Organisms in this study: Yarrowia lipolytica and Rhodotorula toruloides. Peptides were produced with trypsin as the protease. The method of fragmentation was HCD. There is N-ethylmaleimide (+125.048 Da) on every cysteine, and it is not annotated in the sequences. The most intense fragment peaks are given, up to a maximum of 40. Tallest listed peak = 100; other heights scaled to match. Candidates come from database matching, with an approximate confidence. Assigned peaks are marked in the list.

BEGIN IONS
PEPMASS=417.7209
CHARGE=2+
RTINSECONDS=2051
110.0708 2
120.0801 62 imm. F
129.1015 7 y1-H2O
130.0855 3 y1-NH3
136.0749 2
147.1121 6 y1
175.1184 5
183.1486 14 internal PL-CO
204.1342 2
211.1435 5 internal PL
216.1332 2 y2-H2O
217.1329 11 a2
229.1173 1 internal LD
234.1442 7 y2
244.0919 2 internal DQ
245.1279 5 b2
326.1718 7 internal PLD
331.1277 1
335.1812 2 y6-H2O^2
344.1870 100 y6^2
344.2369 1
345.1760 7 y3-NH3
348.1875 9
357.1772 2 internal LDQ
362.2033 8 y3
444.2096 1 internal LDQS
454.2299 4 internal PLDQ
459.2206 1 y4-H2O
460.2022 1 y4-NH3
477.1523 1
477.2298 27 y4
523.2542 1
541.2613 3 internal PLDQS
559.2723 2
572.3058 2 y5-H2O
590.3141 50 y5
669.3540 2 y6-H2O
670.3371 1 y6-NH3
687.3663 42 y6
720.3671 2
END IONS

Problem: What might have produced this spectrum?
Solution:
1. FPLDQSK, probability 99%

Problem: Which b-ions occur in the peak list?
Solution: b2.

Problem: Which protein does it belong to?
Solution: Protein disulfide-isomerase (FGENESH: predicted gene_13.52, A0A0K3CT26, Rhodotorula toruloides), residues 366 to 372; number of other genes with the same peptide: 3.

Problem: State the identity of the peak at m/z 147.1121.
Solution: The ion observed at m/z 147.1121 is y1. It represents the last residue (K), charge 1+.

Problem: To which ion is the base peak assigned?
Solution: The peak at m/z 344.1870 is assigned to y6^2, which represents the last 6 residues (PLDQSK), charge 2+.